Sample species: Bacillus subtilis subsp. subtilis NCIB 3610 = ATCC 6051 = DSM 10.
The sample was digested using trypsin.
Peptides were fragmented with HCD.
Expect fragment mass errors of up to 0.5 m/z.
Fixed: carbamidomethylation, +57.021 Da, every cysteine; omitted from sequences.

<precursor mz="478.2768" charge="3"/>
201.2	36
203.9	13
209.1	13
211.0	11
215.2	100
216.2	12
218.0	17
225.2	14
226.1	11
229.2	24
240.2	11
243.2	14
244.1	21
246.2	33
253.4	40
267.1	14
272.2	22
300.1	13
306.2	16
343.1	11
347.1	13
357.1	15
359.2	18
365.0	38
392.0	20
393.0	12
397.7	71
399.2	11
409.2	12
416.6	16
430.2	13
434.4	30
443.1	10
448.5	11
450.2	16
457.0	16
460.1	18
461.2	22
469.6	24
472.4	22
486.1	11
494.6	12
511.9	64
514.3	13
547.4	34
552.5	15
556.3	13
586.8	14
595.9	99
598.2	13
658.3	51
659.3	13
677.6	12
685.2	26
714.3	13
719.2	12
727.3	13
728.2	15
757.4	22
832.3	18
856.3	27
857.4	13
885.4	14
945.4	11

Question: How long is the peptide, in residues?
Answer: The peptide has 13 residues.

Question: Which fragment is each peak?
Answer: 246.2 y_2, 359.2 y_3, 658.3 y_6, 757.4 y_7, 885.4 y_8, 443.1 y_8++, 511.9 y_9++, 547.4 y_10++, 595.9 y_11++, 397.7 y_11+++, 243.2 b_2, 832.3 b_8, 416.6 b_8++, 434.4 y_8-H2O++, 659.3 y_6 13C

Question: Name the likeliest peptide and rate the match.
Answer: ELPAHQVGELIVK
Confidence: 99%

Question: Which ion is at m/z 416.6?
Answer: The annotation at m/z 416.6 is b_8++, which stands for the first 8 residues (ELPAHQVG), charge 2+.

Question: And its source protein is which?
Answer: Long-chain-fatty-acid--CoA ligase (lcfB, O07610), residues 356 to 368.

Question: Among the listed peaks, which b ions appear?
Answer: b2 and b8.